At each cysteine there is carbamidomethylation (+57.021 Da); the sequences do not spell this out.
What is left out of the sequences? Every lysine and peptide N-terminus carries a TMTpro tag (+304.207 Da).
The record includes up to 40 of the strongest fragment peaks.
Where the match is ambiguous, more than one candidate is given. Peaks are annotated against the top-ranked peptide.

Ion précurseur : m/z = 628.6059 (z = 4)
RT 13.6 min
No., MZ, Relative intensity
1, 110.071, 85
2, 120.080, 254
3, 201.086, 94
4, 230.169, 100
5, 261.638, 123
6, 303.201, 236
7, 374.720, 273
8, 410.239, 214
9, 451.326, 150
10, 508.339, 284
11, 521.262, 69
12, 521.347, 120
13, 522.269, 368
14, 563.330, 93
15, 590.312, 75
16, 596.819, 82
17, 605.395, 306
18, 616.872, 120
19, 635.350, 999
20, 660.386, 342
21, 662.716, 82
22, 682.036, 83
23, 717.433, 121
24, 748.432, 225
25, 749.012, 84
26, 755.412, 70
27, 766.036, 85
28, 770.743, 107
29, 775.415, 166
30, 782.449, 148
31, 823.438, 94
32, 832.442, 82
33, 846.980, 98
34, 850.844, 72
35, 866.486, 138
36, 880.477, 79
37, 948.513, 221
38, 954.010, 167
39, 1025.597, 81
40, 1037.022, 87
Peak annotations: 451.326 [y(1) +K]; 508.339 [y(2) +G]; 605.395 [y(3) +P]; 303.201 [y(3)^2]; 616.872 [y(8)^2]; 660.386 [y(9)^2 +S]; 782.449 [y(11)^2 +ML]; 846.980 [y(12)^2 +E]; 522.269 [b(2) +GC]; 635.350 [b(3) +I]; 748.432 [b(4) +L]; 948.513 [b(6) +AE]; 775.415 [b(11)^2]; 880.477 [b(13)^2 +PI]; 954.010 [b(14)^2 +F]; 201.086 [internal-AE]; 120.080 [imm(F)]
Rank 1: GCILAEMLSNRPIFPGK 99%
Formula: C100[13C]14H189N25[15N]4O29S2 | Intensity explained: 64% | Backbone bonds with an ion: 12 of 16 | Specificity: one end was not made by the enzyme

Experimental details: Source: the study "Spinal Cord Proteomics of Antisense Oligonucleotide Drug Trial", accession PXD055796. The biological material was derived from Homo sapiens. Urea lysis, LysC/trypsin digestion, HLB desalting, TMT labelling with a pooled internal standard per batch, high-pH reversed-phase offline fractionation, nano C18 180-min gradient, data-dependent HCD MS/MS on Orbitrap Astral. Experimental condition: run type: fraction series; material: spinal cord tissue; extract: high-pH reversed-phase peptide fraction; fraction: 49. The proteins underwent trypsin digestion. The measurements used Orbitrap Astral as the mass spectrometer and HCD for fragmentation.